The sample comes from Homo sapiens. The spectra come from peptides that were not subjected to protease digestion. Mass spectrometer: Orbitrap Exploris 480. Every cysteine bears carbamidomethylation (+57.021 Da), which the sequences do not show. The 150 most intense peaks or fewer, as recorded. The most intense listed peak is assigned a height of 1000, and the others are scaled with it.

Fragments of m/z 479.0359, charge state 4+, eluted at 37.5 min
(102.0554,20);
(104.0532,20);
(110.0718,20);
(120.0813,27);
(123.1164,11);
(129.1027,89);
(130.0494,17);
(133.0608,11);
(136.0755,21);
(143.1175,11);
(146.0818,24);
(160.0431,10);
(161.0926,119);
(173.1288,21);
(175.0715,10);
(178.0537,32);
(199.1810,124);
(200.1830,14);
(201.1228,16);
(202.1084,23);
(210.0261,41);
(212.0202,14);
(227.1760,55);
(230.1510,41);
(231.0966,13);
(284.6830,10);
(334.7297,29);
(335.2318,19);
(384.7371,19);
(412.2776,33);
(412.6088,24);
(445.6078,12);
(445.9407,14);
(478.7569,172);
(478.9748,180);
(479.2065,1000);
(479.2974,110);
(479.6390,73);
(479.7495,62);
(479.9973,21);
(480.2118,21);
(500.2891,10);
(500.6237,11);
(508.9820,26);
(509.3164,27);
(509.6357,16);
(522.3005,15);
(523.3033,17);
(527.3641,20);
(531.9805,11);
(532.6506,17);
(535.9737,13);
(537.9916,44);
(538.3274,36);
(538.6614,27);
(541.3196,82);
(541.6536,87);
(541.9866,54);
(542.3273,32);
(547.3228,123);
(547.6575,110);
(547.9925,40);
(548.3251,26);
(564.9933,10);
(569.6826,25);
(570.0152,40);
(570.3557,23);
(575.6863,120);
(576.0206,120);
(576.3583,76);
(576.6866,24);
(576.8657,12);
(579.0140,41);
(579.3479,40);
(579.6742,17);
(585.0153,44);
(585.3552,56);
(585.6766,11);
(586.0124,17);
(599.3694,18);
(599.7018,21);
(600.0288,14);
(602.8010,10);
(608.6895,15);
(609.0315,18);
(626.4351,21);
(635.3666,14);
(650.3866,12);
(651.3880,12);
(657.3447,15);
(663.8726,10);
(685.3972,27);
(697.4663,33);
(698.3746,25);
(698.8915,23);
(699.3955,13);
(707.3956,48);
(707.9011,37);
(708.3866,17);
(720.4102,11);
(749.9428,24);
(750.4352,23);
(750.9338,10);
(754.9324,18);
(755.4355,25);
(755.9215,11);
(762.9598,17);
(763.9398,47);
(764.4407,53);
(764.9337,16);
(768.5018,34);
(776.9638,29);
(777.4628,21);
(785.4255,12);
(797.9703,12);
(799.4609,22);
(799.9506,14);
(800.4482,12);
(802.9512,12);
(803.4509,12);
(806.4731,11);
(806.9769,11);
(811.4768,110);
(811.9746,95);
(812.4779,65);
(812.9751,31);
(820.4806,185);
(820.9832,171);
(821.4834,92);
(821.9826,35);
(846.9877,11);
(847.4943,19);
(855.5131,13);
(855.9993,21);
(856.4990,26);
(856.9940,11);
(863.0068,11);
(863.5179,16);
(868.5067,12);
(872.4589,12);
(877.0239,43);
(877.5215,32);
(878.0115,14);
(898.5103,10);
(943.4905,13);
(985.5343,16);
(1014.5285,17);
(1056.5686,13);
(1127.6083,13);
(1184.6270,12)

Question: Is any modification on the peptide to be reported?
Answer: None to report.

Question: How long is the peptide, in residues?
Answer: 19 residues in total.

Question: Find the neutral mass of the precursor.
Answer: 1912.114 Da [(m/z − 1.00728) × 4].

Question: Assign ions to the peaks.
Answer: 161.0926 -> y2 | 227.1760 -> b2 | 527.3641 -> b5 | 626.4351 -> b6 | 697.4663 -> b7 | 768.5018 -> b8 | 720.4102 -> b14^2+ | 776.9638 -> b15^2+ | 820.4806 -> b16^2+ | 547.3228 -> b16^3+ | 877.0239 -> b17^2+ | 585.0153 -> b17^3+ | 608.6895 -> b18^3+ | 1127.6083 -> y11-H2O | 811.4768 -> b16-H2O^2+ | 868.5067 -> b17-NH3^2+ | 199.1810 -> a2 | 102.0554 -> E immonium | 200.1830 -> a2 13C | 547.6575 -> b16^3+ 13C | 547.9925 -> b16^3+ 13C2 | 548.3251 -> b16^3+ 13C3 | 585.3552 -> b17^3+ 13C | 777.4628 -> b15^2+ 13C | 811.9746 -> b16-H2O^2+ 13C | 812.4779 -> b16-H2O^2+ 13C2 | 812.9751 -> b16-H2O^2+ 13C3 | 820.9832 -> b16^2+ 13C | 821.4834 -> b16^2+ 13C2 | 821.9826 -> b16^2+ 13C3 | 877.5215 -> b17^2+ 13C

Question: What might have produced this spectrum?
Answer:
  LITKAVAASKERNGLSLAA (prob. 99%)

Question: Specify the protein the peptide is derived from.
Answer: Histone H1.5 (H1-5, P16401), residues 46 to 64.

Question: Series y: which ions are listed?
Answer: y2.

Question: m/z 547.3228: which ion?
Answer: The peak at m/z 547.3228 comes from b16^3+, that is, the first 16 residues (LITKAVAASKERNGLS), charge 3+.

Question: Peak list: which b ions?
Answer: b2, b5, b6, b7, b8, b14, b15, b16, b17 and b18.